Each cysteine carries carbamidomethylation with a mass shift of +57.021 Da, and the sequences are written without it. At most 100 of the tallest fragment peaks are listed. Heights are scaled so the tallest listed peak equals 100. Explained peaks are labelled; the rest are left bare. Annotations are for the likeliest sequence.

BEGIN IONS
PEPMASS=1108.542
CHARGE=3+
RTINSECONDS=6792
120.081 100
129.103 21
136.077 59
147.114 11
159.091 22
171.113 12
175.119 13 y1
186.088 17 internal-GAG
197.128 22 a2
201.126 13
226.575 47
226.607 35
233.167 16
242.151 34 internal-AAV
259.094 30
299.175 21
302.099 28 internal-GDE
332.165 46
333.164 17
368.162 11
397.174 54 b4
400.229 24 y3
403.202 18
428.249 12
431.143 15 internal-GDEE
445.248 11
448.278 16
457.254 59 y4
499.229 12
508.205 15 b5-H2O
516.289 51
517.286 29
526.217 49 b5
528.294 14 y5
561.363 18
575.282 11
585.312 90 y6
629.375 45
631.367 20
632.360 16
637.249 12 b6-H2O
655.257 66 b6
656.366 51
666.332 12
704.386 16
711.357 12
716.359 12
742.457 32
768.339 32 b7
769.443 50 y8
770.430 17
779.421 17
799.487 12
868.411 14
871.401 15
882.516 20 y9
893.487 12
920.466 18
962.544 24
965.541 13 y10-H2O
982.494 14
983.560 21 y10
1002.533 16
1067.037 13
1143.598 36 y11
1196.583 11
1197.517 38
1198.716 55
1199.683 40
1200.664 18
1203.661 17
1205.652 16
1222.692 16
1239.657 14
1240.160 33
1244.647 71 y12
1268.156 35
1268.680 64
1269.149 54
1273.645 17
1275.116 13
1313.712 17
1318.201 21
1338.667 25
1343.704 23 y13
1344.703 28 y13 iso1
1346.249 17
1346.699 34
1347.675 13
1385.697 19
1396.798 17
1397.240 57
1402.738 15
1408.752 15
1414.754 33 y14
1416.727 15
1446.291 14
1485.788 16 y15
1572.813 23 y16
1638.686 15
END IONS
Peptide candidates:
1. (-17.03)-QIGDEEIDENALEQALSAAVTCTILAGAGPQR: almost certain
Modifications: cyclisation to pyroglutamate on the N-terminus
Molecular formula: C139H227N39O53S
Backbone bonds with an ion: 18 of 31
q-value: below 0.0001
Precursor neutral mass: 3322.604 Da
Stretches of unproven order: Q1-D4, D8-L16, L25-A26, P30-Q31

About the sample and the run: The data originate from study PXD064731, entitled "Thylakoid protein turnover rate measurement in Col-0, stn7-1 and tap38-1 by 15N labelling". The sample is from Arabidopsis thaliana. Sample details: strain: Col-0; genotype: wild type; treatment: 15N metabolic labelling. Proteins were cut into peptides with trypsin. Run on Orbitrap Exploris 240, fragmented with HCD.